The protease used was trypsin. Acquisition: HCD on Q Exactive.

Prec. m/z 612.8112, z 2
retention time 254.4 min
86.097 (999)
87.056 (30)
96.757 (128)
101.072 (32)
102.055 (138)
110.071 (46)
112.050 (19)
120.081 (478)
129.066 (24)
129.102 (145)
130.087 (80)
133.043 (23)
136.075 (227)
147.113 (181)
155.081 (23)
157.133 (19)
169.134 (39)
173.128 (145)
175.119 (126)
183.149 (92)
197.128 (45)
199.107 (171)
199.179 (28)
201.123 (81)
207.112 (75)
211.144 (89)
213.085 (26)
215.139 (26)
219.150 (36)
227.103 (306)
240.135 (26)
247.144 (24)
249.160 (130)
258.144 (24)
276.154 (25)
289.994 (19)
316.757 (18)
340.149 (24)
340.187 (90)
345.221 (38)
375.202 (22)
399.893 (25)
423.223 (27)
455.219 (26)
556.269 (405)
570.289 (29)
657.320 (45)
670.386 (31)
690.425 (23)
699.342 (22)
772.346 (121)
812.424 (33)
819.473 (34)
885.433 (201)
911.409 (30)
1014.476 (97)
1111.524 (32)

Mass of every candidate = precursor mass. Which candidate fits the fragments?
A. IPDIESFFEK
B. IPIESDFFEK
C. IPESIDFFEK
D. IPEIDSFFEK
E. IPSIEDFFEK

The answer is IPEIDSFFEK, option D. b and y ion matches: 9 for A, 9 for B, 10 for C, 12 for D and 8 for E.

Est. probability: 99%
Matched peaks: [(147.113, "y(1)"), (276.154, "y(2)"), (423.223, "y(3)"), (570.289, "y(4)"), (657.320, "y(5)"), (772.346, "y(6)"), (885.433, "y(7)"), (1014.476, "y(8)"), (1111.524, "y(9)"), (556.269, "y(9)^2"), (211.144, "b(2)"), (340.187, "b(3)"), (129.102, "y(1)-18"), (130.087, "y(1)-17"), (258.144, "y(2)-18"), (183.149, "a(2)"), (199.107, "int PE-28"), (227.103, "int PE"), (86.097, "imm L/I"), (102.055, "imm E"), (120.081, "imm F")]